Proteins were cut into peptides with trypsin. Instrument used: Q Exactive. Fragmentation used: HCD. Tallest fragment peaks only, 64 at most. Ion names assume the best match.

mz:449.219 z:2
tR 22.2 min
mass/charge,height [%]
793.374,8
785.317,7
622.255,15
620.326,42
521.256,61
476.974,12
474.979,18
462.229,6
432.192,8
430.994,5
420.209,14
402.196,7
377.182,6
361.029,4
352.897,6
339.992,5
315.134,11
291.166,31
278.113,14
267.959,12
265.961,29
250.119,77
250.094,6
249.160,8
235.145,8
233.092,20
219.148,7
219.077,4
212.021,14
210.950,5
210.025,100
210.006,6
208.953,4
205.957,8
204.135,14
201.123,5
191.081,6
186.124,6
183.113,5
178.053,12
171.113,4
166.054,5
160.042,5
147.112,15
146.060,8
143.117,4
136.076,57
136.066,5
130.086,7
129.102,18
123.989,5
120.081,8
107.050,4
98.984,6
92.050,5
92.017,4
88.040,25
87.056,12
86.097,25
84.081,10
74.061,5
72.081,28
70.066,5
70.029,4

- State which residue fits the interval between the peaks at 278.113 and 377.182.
  The difference is 99.069, which corresponds to valine (V), residue mass 99.068.

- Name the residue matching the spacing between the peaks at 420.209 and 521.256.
  Difference 101.047, in line with threonine (T) (residue mass 101.048).

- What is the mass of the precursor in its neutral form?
  Evaluating 2 × (m/z − 1.00728) gives 896.423 Da.

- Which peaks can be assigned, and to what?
  a2 = 250.119, y5 = 521.256, imm. Y = 136.076, y6 = 620.326, y3 = 291.166, imm. V = 72.081, y1-H2O = 129.102, y1 = 147.112, y2 = 204.135, y4 = 420.209, b2 = 278.113, a1 = 87.056, imm. K-NH3 = 84.081, y1-NH3 = 130.086, y4-H2O = 402.196, b3 = 377.182, y2-H2O = 186.124, imm. T = 74.061, int. VT-H2O = 183.113, int. VT = 201.123

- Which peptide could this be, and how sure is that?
  NYVTESGK, almost certain

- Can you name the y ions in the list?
  y1, y2, y3, y4, y5 and y6.

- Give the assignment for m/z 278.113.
  The annotation at m/z 278.113 is b2, which stands for the first 2 residues (NY), charge 1+.